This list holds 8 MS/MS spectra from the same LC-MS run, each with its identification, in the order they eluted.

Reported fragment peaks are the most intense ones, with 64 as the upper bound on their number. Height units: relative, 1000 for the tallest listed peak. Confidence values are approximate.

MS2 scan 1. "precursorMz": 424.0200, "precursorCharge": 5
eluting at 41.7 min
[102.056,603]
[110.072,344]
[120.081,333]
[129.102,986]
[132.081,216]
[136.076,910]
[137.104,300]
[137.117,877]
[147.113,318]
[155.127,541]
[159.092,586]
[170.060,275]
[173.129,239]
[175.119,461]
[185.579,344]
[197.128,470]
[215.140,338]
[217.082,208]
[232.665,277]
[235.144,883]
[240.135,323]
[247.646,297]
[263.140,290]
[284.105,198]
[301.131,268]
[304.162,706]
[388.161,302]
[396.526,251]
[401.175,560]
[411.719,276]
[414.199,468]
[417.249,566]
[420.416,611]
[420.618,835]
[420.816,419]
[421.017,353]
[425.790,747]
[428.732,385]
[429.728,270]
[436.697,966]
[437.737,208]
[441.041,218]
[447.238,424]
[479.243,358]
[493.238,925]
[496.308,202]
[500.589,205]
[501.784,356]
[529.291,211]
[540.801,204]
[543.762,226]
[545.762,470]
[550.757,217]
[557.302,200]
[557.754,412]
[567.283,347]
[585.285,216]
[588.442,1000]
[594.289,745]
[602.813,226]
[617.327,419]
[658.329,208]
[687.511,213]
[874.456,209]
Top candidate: DREDREALEKEKAEIER
Match probability: 0.99
Other contenders: none close
Explained intensity: 36%; Cleavages seen: 9 of 16; Species: Homo sapiens; Order not shown by the fragments: D1-E3, D4-A7, E11-K12, A13-E14
Fragment assignments: 102.056: immonium E; 175.119: y1+; 304.162: y2+; 401.175: b3+; 417.249: y3+; 420.416: parent-H2O^5; 420.618: parent-NH3^5; 420.816: parent-NH3^5 iso1; 421.017: parent-NH3^5 iso2; 428.732: y7-H2O++; 436.697: b7++; 437.737: y7++; 493.238: b8++; 500.589: b12+++; 501.784: y8++; 557.302: y9-H2O++; 557.754: b9++; 567.283: b14+++; 617.327: y5+; 874.456: y7+

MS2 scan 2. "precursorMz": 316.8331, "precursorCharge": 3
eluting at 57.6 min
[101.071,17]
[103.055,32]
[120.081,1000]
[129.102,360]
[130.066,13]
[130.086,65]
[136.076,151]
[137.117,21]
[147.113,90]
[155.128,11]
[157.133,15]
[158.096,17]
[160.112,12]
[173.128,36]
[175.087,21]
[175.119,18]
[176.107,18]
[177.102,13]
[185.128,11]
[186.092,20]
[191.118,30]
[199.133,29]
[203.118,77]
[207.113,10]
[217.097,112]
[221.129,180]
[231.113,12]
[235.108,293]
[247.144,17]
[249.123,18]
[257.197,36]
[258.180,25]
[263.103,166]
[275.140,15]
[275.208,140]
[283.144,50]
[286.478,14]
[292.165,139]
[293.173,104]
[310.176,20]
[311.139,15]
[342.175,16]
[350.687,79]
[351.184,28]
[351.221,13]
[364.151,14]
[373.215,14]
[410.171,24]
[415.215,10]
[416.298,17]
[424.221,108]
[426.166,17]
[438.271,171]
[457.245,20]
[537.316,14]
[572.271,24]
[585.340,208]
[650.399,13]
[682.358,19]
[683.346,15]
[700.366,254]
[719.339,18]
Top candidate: TFDFYKK
Match probability: 0.99
Other contenders: none close
Explained intensity: 83%; Cleavages seen: 6 of 6; Species: Homo sapiens; Order not shown by the fragments: none
Fragment assignments: 120.081: immonium F; 129.102: y1-H2O+; 130.086: y1-NH3+; 136.076: immonium Y; 147.113: y1+; 221.129: a2+; 231.113: b2-H2O+; 235.108: int. FD-CO; 249.123: b2+; 257.197: y2-H2O+; 258.180: y2-NH3+; 263.103: int. FD; 275.208: y2+; 283.144: int. FY-CO; 292.165: int. YK; 293.173: y4++; 311.139: int. FY; 342.175: y5-NH3++; 350.687: y5++; 364.151: b3+; 410.171: int. FDF; 415.215: y6-H2O++; 424.221: y6++; 426.166: int. DFY; 438.271: y3+; 585.340: y4+; 682.358: y5-H2O+; 683.346: y5-NH3+; 700.366: y5+

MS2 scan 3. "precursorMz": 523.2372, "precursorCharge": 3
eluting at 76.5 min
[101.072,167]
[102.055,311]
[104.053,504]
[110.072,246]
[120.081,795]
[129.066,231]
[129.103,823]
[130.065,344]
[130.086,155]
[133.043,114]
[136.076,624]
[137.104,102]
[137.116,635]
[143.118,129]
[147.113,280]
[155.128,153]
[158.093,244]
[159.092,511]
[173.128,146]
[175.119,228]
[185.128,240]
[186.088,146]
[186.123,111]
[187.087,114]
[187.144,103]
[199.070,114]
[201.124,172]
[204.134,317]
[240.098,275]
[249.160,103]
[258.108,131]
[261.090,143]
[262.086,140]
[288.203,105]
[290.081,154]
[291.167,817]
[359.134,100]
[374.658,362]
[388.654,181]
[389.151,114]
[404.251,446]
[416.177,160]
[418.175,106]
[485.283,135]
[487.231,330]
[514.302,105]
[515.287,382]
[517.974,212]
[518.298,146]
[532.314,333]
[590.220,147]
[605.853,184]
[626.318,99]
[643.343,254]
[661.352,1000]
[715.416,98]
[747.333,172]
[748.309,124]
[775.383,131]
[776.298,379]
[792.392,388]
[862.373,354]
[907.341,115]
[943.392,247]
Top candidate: C[Carbamidomethyl]EKN[Deamidated]GWMEQISGK
Match probability: 0.99
Other contenders: none close
Explained intensity: 58%; Cleavages seen: 10 of 12; Species: Homo sapiens; Order not shown by the fragments: C1-E2, N4-G5
Fragment assignments: 101.072: immonium Q; 102.055: immonium E; 104.053: immonium M; 129.103: y1-H2O+; 130.086: y1-NH3+; 133.043: a1+; 147.113: y1+; 159.092: immonium W; 173.128: int. IS-CO; 186.123: y2-H2O+; 201.124: int. IS; 204.134: y2+; 240.098: int. EQ-H2O; 258.108: int. EQ; 261.090: int. ME; 262.086: a2+; 290.081: b2+; 291.167: y3+; 359.134: int. N[Deamidated]GW; 388.654: b6++; 389.151: int. MEQ; 404.251: y4+; 418.175: b3+; 487.231: int. KN[Deamidated]GW; 514.302: y5-H2O+; 515.287: y5-NH3+; 532.314: y5+; 590.220: b5+; 643.343: y6-H2O+; 661.352: y6+; 748.309: a6+; 776.298: b6+; 792.392: y7+; 907.341: b7+

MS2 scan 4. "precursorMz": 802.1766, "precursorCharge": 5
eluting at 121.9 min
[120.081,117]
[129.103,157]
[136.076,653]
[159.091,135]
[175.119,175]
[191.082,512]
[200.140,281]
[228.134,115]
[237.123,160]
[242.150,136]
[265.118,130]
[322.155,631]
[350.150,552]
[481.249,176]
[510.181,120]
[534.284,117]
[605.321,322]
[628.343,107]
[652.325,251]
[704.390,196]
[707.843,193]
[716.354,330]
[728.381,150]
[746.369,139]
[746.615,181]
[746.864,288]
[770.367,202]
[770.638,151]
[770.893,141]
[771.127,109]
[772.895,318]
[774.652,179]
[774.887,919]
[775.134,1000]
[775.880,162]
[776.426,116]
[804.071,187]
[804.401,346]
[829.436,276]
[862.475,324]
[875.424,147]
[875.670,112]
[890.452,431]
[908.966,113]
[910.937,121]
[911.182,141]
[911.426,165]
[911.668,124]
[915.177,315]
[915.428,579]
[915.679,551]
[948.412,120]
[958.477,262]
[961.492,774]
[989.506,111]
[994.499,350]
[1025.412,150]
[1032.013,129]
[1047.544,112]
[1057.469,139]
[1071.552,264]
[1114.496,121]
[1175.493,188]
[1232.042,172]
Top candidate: YWC[Carbamidomethyl]NDGKTPGAVNAC[Carbamidomethyl]HLSC[Carbamidomethyl]SALLQDNIADAVAC[Carbamidomethyl]AKR
Match probability: 0.90
Other contenders: none close
Explained intensity: 40%; Cleavages seen: 14 of 35; Species: Homo sapiens; Order not shown by the fragments: Y1-W2, N4-T8, P9-L17, S18-A21, D25-I27, D29-A30, C33-K35
Fragment assignments: 136.076: immonium Y; 159.091: immonium W; 175.119: y1+; 228.134: int. GAV; 242.150: int. AVA; 322.155: a2+; 350.150: b2+; 481.249: y9++; 510.181: b3+; 534.284: y4+; 605.321: y5+; 652.325: y12++; 704.390: y6+; 707.843: y13-NH3++; 716.354: y13++; 772.895: y14++; 829.436: y15++; 890.452: y8+; 961.492: y9+; 1025.412: b8+; 1032.013: y19++; 1175.493: b21++; 1232.042: b22++

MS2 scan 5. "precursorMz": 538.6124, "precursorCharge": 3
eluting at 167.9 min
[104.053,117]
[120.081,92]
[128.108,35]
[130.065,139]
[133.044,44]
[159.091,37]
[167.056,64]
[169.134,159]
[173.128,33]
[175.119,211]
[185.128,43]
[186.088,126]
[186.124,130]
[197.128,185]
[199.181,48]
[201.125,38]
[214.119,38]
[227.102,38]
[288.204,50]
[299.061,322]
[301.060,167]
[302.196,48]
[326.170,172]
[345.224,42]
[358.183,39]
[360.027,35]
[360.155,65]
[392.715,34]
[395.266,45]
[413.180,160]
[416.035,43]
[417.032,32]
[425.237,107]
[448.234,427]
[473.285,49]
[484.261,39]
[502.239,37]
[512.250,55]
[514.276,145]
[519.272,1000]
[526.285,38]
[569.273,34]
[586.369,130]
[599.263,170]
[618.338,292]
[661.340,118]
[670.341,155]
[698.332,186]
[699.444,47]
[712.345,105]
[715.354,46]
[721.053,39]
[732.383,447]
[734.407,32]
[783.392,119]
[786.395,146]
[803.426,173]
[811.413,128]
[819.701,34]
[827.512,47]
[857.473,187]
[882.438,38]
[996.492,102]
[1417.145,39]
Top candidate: VPEWWLANVAC[Carbamidomethyl]LR
Match probability: 0.90
Other contenders: none close
Explained intensity: 63%; Cleavages seen: 11 of 12; Species: Homo sapiens; Order not shown by the fragments: V1-P2
Fragment assignments: 133.044: immonium C(cam); 159.091: immonium W; 169.134: a2+; 175.119: y1+; 185.128: int. LA; 186.088: int. AN; 186.124: int. NV-CO; 197.128: b2+; 214.119: int. NV; 227.102: int. PE; 288.204: y2+; 326.170: b3+; 358.183: y6-NH3++; 413.180: int. PEW; 448.234: y3+; 502.239: y4-NH3+; 512.250: b4+; 519.272: y4+; 599.263: int. PEWW; 618.338: y5+; 698.332: b5+; 712.345: int. PEWWL; 715.354: y6-NH3+; 732.383: y6+; 786.395: y7-NH3+; 803.426: y7+; 811.413: b6+; 996.492: b8+

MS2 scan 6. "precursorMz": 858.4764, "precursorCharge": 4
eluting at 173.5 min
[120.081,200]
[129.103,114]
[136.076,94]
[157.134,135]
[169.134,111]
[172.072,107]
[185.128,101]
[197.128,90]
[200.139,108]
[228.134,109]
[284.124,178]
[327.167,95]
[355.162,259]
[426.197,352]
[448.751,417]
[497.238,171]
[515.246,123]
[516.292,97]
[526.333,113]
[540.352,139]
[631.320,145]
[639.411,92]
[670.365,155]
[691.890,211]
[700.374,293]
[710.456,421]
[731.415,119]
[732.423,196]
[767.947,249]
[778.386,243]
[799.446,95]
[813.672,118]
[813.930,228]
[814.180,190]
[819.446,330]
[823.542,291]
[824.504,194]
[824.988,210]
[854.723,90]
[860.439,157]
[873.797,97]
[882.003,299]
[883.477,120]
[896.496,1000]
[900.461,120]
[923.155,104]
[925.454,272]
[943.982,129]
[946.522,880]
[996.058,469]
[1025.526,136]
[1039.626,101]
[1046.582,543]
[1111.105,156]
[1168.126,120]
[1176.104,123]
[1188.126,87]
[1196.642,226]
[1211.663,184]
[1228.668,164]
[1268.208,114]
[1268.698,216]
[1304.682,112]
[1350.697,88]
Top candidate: AIAKGVGIISEGNETVEDIAARLNIPVSQVNPR
Match probability: 0.99
Other contenders: none close
Explained intensity: 56%; Cleavages seen: 17 of 32; Order not shown by the fragments: A1-I2, A3-V6, G7-I8, S10-E11, D18-I19, A21-N24, S28-R33
Fragment assignments: 157.134: a2+; 169.134: int. PV-CO; 172.072: int. GN; 185.128: b2+; 197.128: int. PV; 200.139: int. AK; 228.134: int. LN; 448.751: y8++; 540.352: b6+; 670.365: b14++; 700.374: y6+; 710.456: b8+; 732.423: y13++; 767.947: y14++; 799.446: y7+; 823.542: b9+; 882.003: y16++; 896.496: y8+; 946.522: y17++; 996.058: y18++; 1039.626: b11+; 1046.582: y19++; 1111.105: y20++; 1168.126: y21++; 1188.126: y22-NH3++; 1196.642: y22++; 1211.663: b24++; 1268.208: b25++; 1304.682: y24++

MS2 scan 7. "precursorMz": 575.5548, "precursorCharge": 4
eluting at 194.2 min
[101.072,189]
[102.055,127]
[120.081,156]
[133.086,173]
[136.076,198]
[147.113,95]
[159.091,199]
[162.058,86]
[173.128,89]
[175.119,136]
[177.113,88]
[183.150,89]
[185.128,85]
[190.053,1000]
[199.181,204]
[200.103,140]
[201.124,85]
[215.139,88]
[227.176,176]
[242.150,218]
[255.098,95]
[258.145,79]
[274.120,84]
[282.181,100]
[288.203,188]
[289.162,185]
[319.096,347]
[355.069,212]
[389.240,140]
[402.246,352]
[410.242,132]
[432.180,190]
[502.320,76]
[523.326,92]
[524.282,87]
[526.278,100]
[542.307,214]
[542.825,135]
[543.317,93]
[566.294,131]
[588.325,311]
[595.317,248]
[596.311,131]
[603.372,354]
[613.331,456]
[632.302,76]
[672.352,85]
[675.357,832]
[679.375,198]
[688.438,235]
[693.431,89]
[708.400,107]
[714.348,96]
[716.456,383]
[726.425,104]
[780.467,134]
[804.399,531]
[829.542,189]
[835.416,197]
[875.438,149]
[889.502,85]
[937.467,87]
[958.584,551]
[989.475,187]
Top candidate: QAALSAALQQSLQNAESWINR
Match probability: 0.99
Other contenders: none close
Explained intensity: 36%; Cleavages seen: 10 of 20; Species: Homo sapiens; Order not shown by the fragments: Q1-A2, A3-A7, L8-Q13
Fragment assignments: 101.072: a1+; 102.055: immonium E; 159.091: immonium W; 175.119: y1+; 200.103: b2+; 289.162: y2+; 402.246: y3+; 524.282: b6-H2O+; 588.325: y4+; 595.317: b7-H2O+; 613.331: b7+; 675.357: y5+; 708.400: b8-H2O+; 804.399: y6+; 835.416: y14-NH3++; 875.438: y7+; 989.475: y8+

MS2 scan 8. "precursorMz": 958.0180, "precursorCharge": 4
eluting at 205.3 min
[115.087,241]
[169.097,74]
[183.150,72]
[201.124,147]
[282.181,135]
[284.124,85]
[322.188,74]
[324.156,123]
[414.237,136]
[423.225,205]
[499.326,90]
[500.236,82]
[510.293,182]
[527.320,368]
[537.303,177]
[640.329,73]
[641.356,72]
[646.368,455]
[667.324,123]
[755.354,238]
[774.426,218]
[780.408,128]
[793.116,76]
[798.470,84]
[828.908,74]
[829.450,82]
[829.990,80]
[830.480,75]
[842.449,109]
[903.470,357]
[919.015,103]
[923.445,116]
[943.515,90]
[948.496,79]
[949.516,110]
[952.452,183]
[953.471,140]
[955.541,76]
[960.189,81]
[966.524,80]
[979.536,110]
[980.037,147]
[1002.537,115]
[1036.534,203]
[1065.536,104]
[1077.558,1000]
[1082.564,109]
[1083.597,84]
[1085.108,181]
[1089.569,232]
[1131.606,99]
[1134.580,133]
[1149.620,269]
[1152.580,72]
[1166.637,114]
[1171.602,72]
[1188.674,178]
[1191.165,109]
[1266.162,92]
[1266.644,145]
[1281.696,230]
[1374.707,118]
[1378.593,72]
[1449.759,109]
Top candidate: SLVNIPADGVTVDPALLPPAC[Carbamidomethyl]LGALGDLSVEQPVQFR
Match probability: 0.90
Other contenders: none close
Explained intensity: 46%; Cleavages seen: 14 of 36; Species: Homo sapiens; Order not shown by the fragments: S1-L2, V3-N4, P6-V10, T11-V12, D13-A15, P18-L25, G26-L28, P33-Q35, F36-R37
Fragment assignments: 169.097: int. PA; 201.124: b2+; 282.181: b3-H2O+; 284.124: int. PAD; 322.188: y2+; 414.237: b4+; 499.326: a5+; 510.293: b5-NH3+; 527.320: b5+; 646.368: y5+; 774.426: y6+; 903.470: y7+; 966.524: b10+; 1002.537: y8+; 1077.558: y20++; 1089.569: y9+; 1149.620: b12-NH3+; 1166.637: b12+; 1266.162: y24-NH3++; 1374.707: y12+; 1449.759: b15+

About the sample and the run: The material is from Homo sapiens. Recorded for this sample: material: prostate tissue, FFPE radical prostatectomy; extract: whole cell protein extract, FASP digest; method: super-SILAC spike-in, SAX fractionation, Q Exactive. Digestion was done with trypsin. Fragmentation technique: HCD.